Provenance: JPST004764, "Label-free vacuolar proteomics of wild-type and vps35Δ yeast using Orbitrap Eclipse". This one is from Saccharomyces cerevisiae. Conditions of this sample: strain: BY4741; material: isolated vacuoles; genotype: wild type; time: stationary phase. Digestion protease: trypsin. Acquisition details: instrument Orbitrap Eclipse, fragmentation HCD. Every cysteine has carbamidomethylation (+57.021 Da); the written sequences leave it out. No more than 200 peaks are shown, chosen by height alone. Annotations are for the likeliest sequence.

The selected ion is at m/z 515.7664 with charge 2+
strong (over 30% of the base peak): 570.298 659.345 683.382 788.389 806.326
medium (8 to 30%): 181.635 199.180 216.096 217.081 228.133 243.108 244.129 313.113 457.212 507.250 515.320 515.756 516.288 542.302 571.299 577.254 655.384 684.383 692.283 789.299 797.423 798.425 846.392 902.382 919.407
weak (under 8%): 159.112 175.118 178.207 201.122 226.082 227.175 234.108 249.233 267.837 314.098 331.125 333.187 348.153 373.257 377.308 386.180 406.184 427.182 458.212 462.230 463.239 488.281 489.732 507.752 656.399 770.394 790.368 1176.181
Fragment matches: 570.298 is b5 | 683.382 is b6 | 797.423 is b7 | 655.384 is a6 | 571.299 is b5 13C | 684.383 is b6 13C | 457.212 is b4 | 216.096 is y2-H2O | 798.425 is b7 13C | 542.302 is a5 | 217.081 is y2-NH3 | 507.250 is p-NH3(2+) | 386.180 is b3 | 234.108 is y2 | 348.153 is y3 | 331.125 is y3-NH3 | 463.239 is b8(2+) | 458.212 is b4 13C | 333.187 is b6-H2O(2+) | 507.752 is p-NH3(2+) 13C
Proposed sequence: RNDAIINQS
Est. probability: 0.99
Modifications: none
Precursor error: -2.0 ppm
Share of listed intensity explained: 45%
Observed mass: 1029.518 Da
Order taken from the database: R1-D3